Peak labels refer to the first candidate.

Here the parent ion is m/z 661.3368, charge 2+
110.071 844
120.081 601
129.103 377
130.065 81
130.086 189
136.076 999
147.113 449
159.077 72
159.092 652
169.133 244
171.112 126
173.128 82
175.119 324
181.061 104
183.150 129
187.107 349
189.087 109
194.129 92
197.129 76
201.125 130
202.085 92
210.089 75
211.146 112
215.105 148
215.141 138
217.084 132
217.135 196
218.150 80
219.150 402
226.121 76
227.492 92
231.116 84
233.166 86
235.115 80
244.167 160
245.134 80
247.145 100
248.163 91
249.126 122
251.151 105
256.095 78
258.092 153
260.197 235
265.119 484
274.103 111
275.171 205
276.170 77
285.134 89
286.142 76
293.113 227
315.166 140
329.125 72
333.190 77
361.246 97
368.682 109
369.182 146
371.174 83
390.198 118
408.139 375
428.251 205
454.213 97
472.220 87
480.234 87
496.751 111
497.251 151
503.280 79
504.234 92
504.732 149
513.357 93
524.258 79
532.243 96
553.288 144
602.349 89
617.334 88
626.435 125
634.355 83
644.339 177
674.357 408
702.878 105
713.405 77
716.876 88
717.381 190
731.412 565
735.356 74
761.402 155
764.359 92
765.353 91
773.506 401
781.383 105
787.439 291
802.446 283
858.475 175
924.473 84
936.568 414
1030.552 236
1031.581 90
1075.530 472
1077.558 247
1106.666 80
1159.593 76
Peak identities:
* 120.08 = immonium F
* 175.12 = y1+
* 219.15 = a2+
* 247.15 = b2+
* 276.17 = a3+
* 617.33 = y5+
* 674.36 = y6+
* 787.44 = y7+
* 858.48 = y8+
* 1075.53 = y10+
Match: FVGC[Carbamidomethyl]ALGSNIQR, probability 90%
Modified residues: carbamidomethylation on C4
Formula: C56H92N18O17S
Intensity explained: 16%
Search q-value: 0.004
Neutral mass: 1320.659 Da
Cleavage: one end was not made by the enzyme

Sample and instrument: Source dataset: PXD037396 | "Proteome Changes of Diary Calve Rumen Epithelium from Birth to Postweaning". The biological source of the sample is Bos taurus. Sample conditions: strain: Holstein; material: rumen epithelium. The peptides result from digestion with trypsin. Acquisition details: instrument Q Exactive HF, fragmentation HCD.